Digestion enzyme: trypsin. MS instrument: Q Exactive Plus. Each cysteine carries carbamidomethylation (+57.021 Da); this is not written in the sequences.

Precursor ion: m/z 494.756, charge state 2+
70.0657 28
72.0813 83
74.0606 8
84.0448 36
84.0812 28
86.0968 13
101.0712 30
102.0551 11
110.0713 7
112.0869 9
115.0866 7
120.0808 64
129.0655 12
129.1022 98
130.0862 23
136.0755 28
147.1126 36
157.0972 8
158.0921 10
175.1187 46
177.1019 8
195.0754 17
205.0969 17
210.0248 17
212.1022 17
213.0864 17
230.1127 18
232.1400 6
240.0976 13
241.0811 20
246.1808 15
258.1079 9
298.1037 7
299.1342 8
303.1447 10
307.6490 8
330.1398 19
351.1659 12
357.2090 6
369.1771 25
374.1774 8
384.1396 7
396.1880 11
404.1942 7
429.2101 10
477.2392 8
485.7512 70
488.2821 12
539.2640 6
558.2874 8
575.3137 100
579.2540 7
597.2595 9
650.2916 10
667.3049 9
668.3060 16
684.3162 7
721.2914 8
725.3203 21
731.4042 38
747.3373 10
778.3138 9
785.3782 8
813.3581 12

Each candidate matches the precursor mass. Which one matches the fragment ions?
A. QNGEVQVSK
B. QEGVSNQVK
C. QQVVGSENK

The peptide is QEGVSNQVK (B). Matching b and y ions: 1 for A, 6 for B and 2 for C.

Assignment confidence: 0.99
What each peak is:
72.0813  imm. V
84.0448  imm. E-H2O
84.0812  imm. K-NH3
101.0712  a1
102.0551  imm. E
129.1022  y1-H2O
130.0862  y1-NH3
147.1126  y1
157.0972  GV internal
230.1127  a2
240.0976  b2-H2O
241.0811  b2-NH3
246.1808  y2
258.1079  b2
298.1037  b3-NH3
330.1398  SNQ internal
357.2090  y3-NH3
396.1880  b4-H2O
429.2101  VSNQ internal
485.7512  precursor-H2O(2+)
488.2821  y4
558.2874  y5-NH3
575.3137  y5
597.2595  b6-H2O
725.3203  b7-H2O
731.4042  y7